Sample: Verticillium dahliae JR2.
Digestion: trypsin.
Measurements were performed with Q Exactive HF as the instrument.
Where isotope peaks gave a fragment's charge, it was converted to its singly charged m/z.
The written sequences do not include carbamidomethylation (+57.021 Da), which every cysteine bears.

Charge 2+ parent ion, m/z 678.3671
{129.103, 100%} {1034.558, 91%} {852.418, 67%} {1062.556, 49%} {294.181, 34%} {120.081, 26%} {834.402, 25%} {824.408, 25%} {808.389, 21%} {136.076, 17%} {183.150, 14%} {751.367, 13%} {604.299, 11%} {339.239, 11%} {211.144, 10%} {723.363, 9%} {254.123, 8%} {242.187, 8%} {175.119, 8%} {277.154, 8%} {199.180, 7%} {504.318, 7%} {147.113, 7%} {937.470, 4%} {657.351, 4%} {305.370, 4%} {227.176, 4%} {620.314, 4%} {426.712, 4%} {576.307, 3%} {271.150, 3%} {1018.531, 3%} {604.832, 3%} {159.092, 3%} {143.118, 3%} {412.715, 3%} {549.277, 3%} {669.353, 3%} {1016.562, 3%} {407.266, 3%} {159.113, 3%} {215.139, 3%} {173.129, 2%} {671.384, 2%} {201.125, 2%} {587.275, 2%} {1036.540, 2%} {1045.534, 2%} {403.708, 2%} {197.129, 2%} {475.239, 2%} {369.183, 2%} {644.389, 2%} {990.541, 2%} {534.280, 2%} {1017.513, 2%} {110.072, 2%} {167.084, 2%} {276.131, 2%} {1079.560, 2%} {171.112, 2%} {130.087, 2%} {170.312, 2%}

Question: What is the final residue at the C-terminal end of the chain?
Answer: Phenylalanine, F.

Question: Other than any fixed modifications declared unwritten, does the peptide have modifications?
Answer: Modifications to report: none.

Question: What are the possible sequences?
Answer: NRWFFTPLKF [0.99]

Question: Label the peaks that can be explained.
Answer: [(120.081, "immonium F"), (159.092, "immonium W"), (254.123, "b2-NH3"), (271.150, "b2"), (277.154, "y2-NH3"), (294.181, "y2"), (339.239, "int(PLK)"), (407.266, "y3"), (426.712, "b6(2+)"), (475.239, "b7(2+)"), (504.318, "y4"), (576.307, "a4"), (587.275, "b4-NH3"), (604.299, "b4"), (751.367, "b5"), (834.402, "b6-H2O"), (852.418, "b6"), (1034.558, "a8"), (1045.534, "b8-NH3"), (1062.556, "b8")]

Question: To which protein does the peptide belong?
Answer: 60S ribosomal protein L27 (BJF96_g5048, A0A2J8EWI2), residues 126 to 135.

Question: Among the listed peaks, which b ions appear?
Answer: b2, b4, b5, b6, b7 and b8.

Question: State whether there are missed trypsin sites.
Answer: 2 skipped, after R2 and K9.